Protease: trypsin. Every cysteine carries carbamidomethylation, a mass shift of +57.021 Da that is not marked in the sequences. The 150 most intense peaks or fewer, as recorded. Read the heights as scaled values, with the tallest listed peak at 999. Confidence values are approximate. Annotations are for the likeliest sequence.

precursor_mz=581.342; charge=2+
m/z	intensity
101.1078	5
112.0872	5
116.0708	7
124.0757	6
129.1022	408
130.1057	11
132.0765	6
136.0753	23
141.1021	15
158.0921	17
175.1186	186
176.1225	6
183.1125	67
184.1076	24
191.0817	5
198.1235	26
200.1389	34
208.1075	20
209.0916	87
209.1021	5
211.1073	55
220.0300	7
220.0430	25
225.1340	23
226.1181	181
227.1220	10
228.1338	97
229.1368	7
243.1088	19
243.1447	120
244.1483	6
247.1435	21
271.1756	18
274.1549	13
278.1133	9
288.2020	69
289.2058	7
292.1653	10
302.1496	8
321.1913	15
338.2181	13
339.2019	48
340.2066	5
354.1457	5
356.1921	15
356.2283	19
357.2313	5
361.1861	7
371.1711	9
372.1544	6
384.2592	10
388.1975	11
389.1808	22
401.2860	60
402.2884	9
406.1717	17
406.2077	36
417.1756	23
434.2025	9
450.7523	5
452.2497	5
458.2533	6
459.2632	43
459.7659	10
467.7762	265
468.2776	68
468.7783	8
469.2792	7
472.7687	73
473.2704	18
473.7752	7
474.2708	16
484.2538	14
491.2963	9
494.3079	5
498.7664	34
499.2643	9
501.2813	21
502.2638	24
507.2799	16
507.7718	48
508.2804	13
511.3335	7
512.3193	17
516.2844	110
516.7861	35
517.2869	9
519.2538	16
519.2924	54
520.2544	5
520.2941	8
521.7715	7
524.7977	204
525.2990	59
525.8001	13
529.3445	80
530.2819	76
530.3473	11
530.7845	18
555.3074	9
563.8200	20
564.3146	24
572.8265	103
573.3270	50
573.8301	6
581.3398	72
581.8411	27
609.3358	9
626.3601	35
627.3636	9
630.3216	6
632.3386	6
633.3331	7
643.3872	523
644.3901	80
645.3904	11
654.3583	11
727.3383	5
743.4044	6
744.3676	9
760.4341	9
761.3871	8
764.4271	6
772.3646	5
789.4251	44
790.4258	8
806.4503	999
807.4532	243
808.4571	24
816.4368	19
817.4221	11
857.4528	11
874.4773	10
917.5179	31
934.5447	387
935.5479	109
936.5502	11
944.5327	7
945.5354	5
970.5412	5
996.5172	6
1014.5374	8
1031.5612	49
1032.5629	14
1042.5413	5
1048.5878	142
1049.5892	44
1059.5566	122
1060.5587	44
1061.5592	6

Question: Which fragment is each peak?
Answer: 101.1078: imm. K | 112.0872: imm. R-NH3 | 136.0753: imm. Y | 158.0921: y1-NH3 | 175.1186: y1 | 176.1225: y1 isotope | 200.1389: a2 | 211.1073: b2-NH3 | 228.1338: b2 | 229.1368: b2 isotope | 243.1088: int NQ | 243.1447: int NK | 244.1483: int NK isotope | 271.1756: y2-NH3 | 278.1133: int YN | 288.2020: y2 | 289.2058: y2 isotope | 292.1653: int KY | 338.2181: b3-H2O | 339.2019: b3-NH3 | 340.2066: b3-NH3 isotope | 356.1921: int NQL | 356.2283: b3 | 357.2313: b3 isotope | 384.2592: y3-NH3 | 401.2860: y3 | 402.2884: y3 isotope | 406.1717: int YNQ | 406.2077: int NKY | 459.2632: y7-NH3++ | 459.7659: y7-NH3++ isotope | 467.7762: y7++ | 468.2776: y7++ isotope | 468.7783: y7++ 2nd isotope | 469.2792: int NQLL | 491.2963: a4 | 501.2813: b4-H2O | 502.2638: b4-NH3 | 511.3335: y4-H2O | 512.3193: y4-NH3 | 516.2844: y8-NH3++ | 516.7861: y8-NH3++ isotope | 517.2869: y8-NH3++ 2nd isotope | 519.2538: int YNQL | 519.2924: b4 | 520.2544: int NKYN | 520.2941: b4 isotope | 524.7977: y8++ | 525.2990: y8++ isotope | 525.8001: y8++ 2nd isotope | 529.3445: y4 | 530.3473: y4 isotope | 572.8265: prec-NH3++ | 573.3270: prec-NH3++ isotope | 573.8301: prec-NH3++ 2nd isotope | 581.3398: prec++ | 581.8411: prec++ isotope | 626.3601: y5-NH3 | 627.3636: y5-NH3 isotope | 633.3331: b5 | 643.3872: y5 | 644.3901: y5 isotope | 645.3904: y5 2nd isotope | 744.3676: b6-NH3 | 761.3871: b6 | 789.4251: y6-NH3 | 790.4258: y6-NH3 isotope | 806.4503: y6 | 807.4532: y6 isotope | 808.4571: y6 2nd isotope | 857.4528: b7-NH3 | 874.4773: b7 | 917.5179: y7-NH3 | 934.5447: y7 | 935.5479: y7 isotope | 936.5502: y7 2nd isotope | 970.5412: b8-NH3 | 1031.5612: y8-NH3 | 1032.5629: y8-NH3 isotope | 1048.5878: y8 | 1049.5892: y8 isotope

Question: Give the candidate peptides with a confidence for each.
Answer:
#1 INKYNQLLR 99%

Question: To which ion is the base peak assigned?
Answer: Ion y6 is the peak at m/z 806.4503: the last 6 residues (YNQLLR), charge 1+.

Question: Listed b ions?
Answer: b2, b3, b4, b5, b6 and b7.

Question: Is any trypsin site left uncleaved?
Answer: 1, C-terminal to K3.